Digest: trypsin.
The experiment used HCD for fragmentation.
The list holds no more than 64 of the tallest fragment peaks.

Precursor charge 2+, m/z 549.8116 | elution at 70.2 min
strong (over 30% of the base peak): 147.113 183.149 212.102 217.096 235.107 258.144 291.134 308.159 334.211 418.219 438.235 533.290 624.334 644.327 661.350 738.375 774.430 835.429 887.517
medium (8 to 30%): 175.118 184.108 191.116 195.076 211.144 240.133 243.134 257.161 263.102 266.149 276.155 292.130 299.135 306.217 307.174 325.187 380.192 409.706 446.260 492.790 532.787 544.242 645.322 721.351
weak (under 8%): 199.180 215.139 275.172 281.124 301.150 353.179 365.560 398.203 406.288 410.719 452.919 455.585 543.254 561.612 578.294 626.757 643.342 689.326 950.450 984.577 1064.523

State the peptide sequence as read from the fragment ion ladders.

The precursor appears at m/z 549.8116 with charge 2+; its neutral mass is 1097.609 Da.

With water plus a proton (19.018) as the starting point, the y ladder from the C-terminus reads:
y1 147.113: +128.095 = K
y2 276.155: +129.042 = E
y4 446.260: +170.105 = possibly A + V, or G + L/I (order not shown)
y5 533.290: +87.030 = S
y6 661.350: +128.060 = Q
y7 774.430: +113.080 = L/I
y8 887.517: +113.087 = L/I
y9 984.577: +97.060 = P
Intact peptide (MH+) less the final y ion: 114.04 = N

Start at 1.007 (a proton) and follow the b series from the N-terminus:
b2 212.102: +211.095 = possibly N + P (order not shown)
b3 325.187: +113.085 = L/I

Combined: NPLLQS<170.105>EK. These steps give only the mass of each gap. L = Leu or Ile.

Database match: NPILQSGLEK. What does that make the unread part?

170.105 = GL (calculated 170.106)
Calculated mass 1097.608 Da; observed 1097.609 Da.

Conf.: 99%
Ions assigned: 147.11: y1 +K; 276.16: y2 +E; 446.26: y4 +GL; 533.29: y5 +S; 661.35: y6 +Q; 774.43: y7 +L; 887.52: y8 +I; 984.58: y9 +P; 492.79: y9^2+; 212.10: b2 +NP; 325.19: b3 +I; 258.14: y2-18; 643.34: y6-18; 644.33: y6-17; 195.08: b2-17; 307.17: b3-18; 308.16: b3-17; 184.11: a2; 183.15: internal-PI-28; 211.14: internal-PI; 215.14: internal-LE-28; 243.13: internal-LE
Likely also present: FDPNSVYQK [z=2] - 263.10: b2; 275.17: y2; 438.24: y3; 624.33: y5; 738.38: y6; 835.43: y7; 950.45: y8